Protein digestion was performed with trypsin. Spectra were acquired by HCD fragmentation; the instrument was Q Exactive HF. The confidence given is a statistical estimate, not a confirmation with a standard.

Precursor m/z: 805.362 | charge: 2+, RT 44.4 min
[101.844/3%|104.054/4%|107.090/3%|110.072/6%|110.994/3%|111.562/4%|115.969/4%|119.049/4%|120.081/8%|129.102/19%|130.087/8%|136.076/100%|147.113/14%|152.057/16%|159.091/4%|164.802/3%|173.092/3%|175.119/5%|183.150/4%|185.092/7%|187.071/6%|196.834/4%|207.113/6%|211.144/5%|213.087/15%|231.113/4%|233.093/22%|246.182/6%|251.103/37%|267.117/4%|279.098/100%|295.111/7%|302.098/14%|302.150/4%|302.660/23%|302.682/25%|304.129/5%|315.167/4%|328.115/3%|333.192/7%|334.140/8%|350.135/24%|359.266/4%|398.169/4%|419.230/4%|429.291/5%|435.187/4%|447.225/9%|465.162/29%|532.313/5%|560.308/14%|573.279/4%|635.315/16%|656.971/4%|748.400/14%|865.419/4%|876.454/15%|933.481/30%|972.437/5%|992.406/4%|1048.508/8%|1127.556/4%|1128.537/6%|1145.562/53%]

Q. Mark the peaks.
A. y1 +K at 147.113, y2 +W at 333.192, y5 +NST at 635.315, y6 +I at 748.400, y8 +GA at 876.454, y9 +G at 933.481, y10 +D at 1048.508, y11 +P at 1145.562, y11^2 at 573.279, b2 +YD at 279.098, b3 +A at 350.135, b4 +D at 465.162, y1-H2O at 129.102, y1-NH3 at 130.087, y11-H2O at 1127.556, y11-NH3 at 1128.537, a2 at 251.103, internal DP-CO at 185.092, internal DA at 187.071, internal DP at 213.087, internal DAD at 302.098, internal INS at 315.167, internal DPD at 328.115, internal PDGGA at 398.169, immonium Y at 136.076, immonium W at 159.091

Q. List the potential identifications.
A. YDADPDGGAINSTWK
Certainty: almost certain